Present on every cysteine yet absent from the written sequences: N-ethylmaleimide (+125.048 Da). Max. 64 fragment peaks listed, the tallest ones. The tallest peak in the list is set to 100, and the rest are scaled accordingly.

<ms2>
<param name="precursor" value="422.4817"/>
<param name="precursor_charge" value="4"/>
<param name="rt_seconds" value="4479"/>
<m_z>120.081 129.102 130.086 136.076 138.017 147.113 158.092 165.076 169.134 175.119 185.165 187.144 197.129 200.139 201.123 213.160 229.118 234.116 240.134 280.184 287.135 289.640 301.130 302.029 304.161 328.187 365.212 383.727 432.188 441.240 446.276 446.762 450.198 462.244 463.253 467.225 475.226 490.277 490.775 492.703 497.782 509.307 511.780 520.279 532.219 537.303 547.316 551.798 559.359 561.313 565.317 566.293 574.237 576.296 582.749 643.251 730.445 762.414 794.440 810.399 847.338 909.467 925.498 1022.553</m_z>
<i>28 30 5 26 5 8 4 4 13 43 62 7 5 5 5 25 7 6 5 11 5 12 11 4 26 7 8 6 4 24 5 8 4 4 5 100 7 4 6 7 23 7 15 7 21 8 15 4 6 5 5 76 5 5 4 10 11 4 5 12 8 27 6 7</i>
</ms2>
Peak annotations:
mz,ion
467.23,y3+
566.29,y4+
185.17,a2+
175.12,y1+
136.08,imm(Y)
304.16,y2+
213.16,b2+
511.78,b9++
169.13,int(PV-CO)
537.30,int(PKDPV)
328.19,b3+
1022.55,b9+
229.12,int(LD)
925.50,b8+
234.12,y3++
197.13,int(PV)
561.31,b10++
201.12,int(LD-CO)
463.25,b8++
287.14,y2-NH3+
762.41,y6+
450.20,y3-NH3+
551.80,y9++
158.09,y1-NH3+
Assignment: VLDEKPKDPVVYER
Match confidence: 99%
Mods: none
Monoisotopic mass: 1685.8988 Da
Intensity explained: 55%
Backbone bonds with an ion: 9 of 13
Residues the ladder does not order: V1-L2, E4-K5, P6-D8

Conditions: Species sampled: Drosophila melanogaster. Experimental condition: strain: S2R+; material: cells; genotype: control knockdown (lacZ dsRNA). Proteins were cut into peptides with trypsin. Instrument used: Q Exactive Plus. Fragmentation used: HCD.